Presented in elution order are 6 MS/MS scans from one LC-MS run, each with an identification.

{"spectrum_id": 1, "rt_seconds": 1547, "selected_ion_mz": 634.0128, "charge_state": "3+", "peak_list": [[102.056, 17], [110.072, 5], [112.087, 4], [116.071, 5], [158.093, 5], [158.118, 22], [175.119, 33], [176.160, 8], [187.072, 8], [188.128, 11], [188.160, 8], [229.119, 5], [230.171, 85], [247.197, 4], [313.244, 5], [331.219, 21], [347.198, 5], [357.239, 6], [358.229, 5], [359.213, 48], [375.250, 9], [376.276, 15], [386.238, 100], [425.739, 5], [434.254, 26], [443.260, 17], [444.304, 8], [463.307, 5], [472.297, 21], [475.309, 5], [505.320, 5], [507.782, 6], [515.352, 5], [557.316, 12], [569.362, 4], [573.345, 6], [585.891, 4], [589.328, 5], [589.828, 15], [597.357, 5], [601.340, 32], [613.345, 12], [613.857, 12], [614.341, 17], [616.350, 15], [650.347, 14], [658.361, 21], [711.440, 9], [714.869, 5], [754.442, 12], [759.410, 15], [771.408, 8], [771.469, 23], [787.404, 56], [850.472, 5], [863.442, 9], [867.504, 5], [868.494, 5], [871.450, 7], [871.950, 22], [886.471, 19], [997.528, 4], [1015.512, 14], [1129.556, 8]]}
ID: [TMT6plex]-ELEGEVENE[Dehydrated]QK[TMT6plex]R
How sure: 90%
Next best: none found
Peak assignments: 175.12 -> y1, 771.47 -> y4, 386.24 -> y4^2, 443.26 -> y5^2, 507.78 -> y6^2, 557.32 -> y7^2, 650.35 -> y9^2, 714.87 -> y10^2, 771.41 -> y11^2, 359.21 -> b1, 472.30 -> b2, 601.34 -> b3, 658.36 -> b4, 787.40 -> b5, 886.47 -> b6, 1015.51 -> b7, 1129.56 -> b8, 158.09 -> y1-17, 515.35 -> y2-17, 754.44 -> y4-17, 867.50 -> y5-18, 434.25 -> y5-18^2, 997.53 -> y6-17, 331.22 -> a1, 444.30 -> a2, 573.35 -> a3, 759.41 -> a5, 187.07 -> int EG, 229.12 -> int EV, 597.36 -> int E[Dehydrated]QK[TMT6plex], 102.06 -> Imm-E, 112.09 -> Imm-R-17, 230.17 -> intact tag

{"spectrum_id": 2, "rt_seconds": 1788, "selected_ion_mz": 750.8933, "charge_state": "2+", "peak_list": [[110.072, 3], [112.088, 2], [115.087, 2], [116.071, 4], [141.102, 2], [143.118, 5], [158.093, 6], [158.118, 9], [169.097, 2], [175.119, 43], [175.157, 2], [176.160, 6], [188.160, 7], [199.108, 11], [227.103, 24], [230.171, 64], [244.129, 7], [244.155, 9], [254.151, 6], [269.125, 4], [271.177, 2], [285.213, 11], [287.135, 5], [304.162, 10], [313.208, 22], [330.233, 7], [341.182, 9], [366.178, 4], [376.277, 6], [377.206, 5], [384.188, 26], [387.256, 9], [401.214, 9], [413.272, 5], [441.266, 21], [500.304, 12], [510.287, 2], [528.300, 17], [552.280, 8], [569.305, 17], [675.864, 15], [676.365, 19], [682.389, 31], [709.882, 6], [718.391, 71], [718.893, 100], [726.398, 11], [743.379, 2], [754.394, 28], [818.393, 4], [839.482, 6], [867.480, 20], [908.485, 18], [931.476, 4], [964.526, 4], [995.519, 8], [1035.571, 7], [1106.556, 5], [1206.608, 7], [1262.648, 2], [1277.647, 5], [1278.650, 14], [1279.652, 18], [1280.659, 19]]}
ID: [TMT6plex]-M[Oxidation]QSPELPAPER isolated at M+1
How sure: 99%
Next best: none found
Peak assignments: 175.12 -> y1, 304.16 -> y2, 401.21 -> y3, 569.31 -> y5, 682.39 -> y6, 908.49 -> y8, 995.52 -> y9, 377.21 -> b1, 818.39 -> b5, 931.48 -> b6, 158.09 -> y1-17, 287.14 -> y2-17, 384.19 -> y3-17, 552.28 -> y5-17, 1106.56 -> y10-17, 441.27 -> b2-64, 528.30 -> b3-64, 754.39 -> b5-64, 867.48 -> b6-64, 964.53 -> b7-64, 1035.57 -> b8-64, 718.39 -> parent-64^2, 112.09 -> Imm-R-17, 230.17 -> intact tag, 718.89 -> parent-64^2+i

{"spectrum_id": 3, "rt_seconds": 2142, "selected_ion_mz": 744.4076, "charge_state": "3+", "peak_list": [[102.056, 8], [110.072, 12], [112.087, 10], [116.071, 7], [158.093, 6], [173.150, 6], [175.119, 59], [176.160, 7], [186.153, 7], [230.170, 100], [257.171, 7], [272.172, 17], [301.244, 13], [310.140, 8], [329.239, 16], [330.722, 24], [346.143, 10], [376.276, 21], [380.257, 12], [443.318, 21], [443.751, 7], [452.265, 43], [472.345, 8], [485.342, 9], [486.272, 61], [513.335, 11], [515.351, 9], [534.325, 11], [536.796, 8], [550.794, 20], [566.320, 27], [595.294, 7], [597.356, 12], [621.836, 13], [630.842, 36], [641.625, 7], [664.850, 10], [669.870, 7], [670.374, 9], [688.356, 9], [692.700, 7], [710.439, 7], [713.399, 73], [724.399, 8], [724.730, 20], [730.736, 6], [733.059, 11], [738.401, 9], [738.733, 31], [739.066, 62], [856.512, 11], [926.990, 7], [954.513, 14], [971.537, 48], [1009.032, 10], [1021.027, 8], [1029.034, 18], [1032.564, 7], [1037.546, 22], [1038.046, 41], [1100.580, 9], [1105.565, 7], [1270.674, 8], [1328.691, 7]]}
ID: [TMT6plex]-VRELEN[Deamidated]EVENEQK[TMT6plex]R
How sure: 99%
Next best: none found
Peak assignments: 175.12 -> y1, 330.72 -> y3^2, 452.27 -> y5^2, 1032.56 -> y6, 566.32 -> y7^2, 630.84 -> y8^2, 688.36 -> y9^2, 329.24 -> b1, 485.34 -> b2, 856.51 -> b5, 971.54 -> b6, 486.27 -> b6^2, 1100.58 -> b7, 550.79 -> b7^2, 1328.69 -> b9, 664.85 -> b9^2, 158.09 -> y1-17, 515.35 -> y2-17, 443.75 -> y5-17^2, 621.84 -> y8-18^2, 597.36 -> b3-17, 710.44 -> b4-17, 954.51 -> b6-17, 301.24 -> a1, 738.40 -> parent-18^3, 738.73 -> parent-17^3, 102.06 -> Imm-E, 112.09 -> Imm-R-17, 230.17 -> intact tag, 739.07 -> parent-17^3+i

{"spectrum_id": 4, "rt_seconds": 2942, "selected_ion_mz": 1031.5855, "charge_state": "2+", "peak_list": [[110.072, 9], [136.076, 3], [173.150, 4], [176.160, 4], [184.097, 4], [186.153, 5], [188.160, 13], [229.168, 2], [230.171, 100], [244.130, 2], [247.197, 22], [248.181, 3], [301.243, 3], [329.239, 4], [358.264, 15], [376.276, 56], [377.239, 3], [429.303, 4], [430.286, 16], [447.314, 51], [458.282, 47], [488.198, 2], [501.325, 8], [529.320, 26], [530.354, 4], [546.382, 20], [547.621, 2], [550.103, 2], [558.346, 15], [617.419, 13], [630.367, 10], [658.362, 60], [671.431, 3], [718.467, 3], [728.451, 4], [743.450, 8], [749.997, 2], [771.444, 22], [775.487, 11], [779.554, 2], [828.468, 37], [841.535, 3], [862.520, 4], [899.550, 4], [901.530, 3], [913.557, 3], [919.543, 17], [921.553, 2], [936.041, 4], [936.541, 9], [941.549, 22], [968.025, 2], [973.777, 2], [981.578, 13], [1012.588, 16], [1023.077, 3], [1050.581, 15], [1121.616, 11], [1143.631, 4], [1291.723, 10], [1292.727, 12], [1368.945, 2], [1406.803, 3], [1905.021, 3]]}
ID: [TMT6plex]-K[Succinyl]AEIGIAMGSGTAVAK[TMT6plex]
How sure: 90%
Next best: none found
Peak assignments: 376.28 -> y1, 447.31 -> y2, 546.38 -> y3, 617.42 -> y4, 718.47 -> y5, 775.49 -> y6, 862.52 -> y7, 919.54 -> y8, 1050.58 -> y9, 1121.62 -> y10, 1291.72 -> y12, 458.28 -> b1, 529.32 -> b2, 658.36 -> b3, 771.44 -> b4, 828.47 -> b5, 941.55 -> b6, 1012.59 -> b7, 1143.63 -> b8, 358.26 -> y1-18, 429.30 -> y2-18, 901.53 -> y8-18, 430.29 -> a1, 501.33 -> a2, 630.37 -> a3, 743.45 -> a4, 913.56 -> a6, 1023.08 -> parent-17^2, 230.17 -> intact tag, 1292.73 -> y12+i

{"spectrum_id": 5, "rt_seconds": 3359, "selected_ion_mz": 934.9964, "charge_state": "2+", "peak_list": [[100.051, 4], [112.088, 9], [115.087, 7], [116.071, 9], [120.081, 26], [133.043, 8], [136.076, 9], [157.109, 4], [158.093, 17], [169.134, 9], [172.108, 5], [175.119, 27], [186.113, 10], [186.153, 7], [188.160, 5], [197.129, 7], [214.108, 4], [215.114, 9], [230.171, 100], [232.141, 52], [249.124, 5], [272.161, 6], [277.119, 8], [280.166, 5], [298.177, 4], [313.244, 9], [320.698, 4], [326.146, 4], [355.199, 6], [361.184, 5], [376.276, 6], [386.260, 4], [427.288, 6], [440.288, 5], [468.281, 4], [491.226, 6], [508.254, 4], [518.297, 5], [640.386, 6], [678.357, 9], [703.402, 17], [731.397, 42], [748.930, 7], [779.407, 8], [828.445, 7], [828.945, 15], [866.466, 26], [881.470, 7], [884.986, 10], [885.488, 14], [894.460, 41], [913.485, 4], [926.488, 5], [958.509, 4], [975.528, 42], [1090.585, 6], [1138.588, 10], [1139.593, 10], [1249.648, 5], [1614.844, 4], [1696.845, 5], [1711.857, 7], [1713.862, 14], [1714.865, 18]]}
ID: [TMT6plex]-IC[Carbamidomethyl]K[Succinyl]YPVTGLFEGR
How sure: 90%
Next best: none found
Peak assignments: 175.12 -> y1, 232.14 -> y2, 361.18 -> y3, 508.25 -> y4, 678.36 -> y6, 779.41 -> y7, 975.53 -> y9, 1138.59 -> y10, 731.40 -> b3, 894.46 -> b4, 1090.59 -> b6, 157.11 -> y1-18, 158.09 -> y1-17, 215.11 -> y2-17, 491.23 -> y4-17, 958.51 -> y9-17, 703.40 -> a3, 866.47 -> a4, 926.49 -> parent-17^2, 169.13 -> int PV-28, 197.13 -> int PV, 249.12 -> int FE-28, 272.16 -> int TGL, 277.12 -> int FE, 280.17 -> int PVT-18, 298.18 -> int PVT, 355.20 -> int PVTG, 468.28 -> int PVTGL, 112.09 -> Imm-R-17, 120.08 -> Imm-F, 133.04 -> Imm-C(cam), 136.08 -> Imm-Y, 230.17 -> intact tag, 1139.59 -> y10+i

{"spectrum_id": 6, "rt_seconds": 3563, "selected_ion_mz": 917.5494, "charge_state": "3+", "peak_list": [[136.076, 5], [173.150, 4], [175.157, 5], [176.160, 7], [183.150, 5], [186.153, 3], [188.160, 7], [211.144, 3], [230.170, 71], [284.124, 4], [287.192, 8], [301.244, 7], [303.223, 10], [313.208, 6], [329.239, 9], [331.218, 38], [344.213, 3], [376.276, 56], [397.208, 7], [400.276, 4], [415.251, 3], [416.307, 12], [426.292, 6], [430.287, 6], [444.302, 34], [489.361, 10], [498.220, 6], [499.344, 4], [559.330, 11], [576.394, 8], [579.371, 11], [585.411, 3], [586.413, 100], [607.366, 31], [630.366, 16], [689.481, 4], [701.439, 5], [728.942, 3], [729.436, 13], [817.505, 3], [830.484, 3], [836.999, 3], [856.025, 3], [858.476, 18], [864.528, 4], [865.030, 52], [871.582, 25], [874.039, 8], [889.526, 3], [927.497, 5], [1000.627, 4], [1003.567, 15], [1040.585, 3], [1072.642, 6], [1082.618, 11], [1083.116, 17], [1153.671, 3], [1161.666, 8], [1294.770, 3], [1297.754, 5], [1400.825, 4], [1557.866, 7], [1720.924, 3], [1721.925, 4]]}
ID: [TMT6plex]-TIYPLADLLARPLPEGVDPLK[TMT6plex] isolated at M+1
How sure: 99%
Next best: none found
Peak assignments: 376.28 -> y1, 489.36 -> y2, 586.41 -> y3, 701.44 -> y4, 874.04 -> y14^2, 1153.67 -> y19^2, 331.22 -> b1, 444.30 -> b2, 607.37 -> b3, 817.51 -> b5, 1003.57 -> b7, 728.94 -> b11^2, 1082.62 -> b18^2, 865.03 -> y14-18^2, 426.29 -> b2-18, 303.22 -> a1, 416.31 -> a2, 579.37 -> a3, 183.15 -> int PL-28, 211.14 -> int PL, 284.12 -> int PEG, 397.21 -> int PLAD, 498.22 -> int PEGVD, 136.08 -> Imm-Y, 230.17 -> intact tag, 1083.12 -> b18^2+i

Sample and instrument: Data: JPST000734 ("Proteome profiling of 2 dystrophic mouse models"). organism=Mus musculus. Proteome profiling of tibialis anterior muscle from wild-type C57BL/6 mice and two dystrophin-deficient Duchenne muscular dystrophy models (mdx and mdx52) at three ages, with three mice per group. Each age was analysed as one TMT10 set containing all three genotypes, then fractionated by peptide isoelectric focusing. Sample details: strain: C57BL/6 background; material: tibialis anterior muscle; health: mixed: healthy and Duchenne muscular dystrophy models; time: 16 weeks of age; multiplexed genotypes: wild type, mdx, mdx52 (3 mice each); fraction: IEF fraction 51. Protein digestion was performed with trypsin. Precursors were fragmented using HCD; instrument: Q Exactive.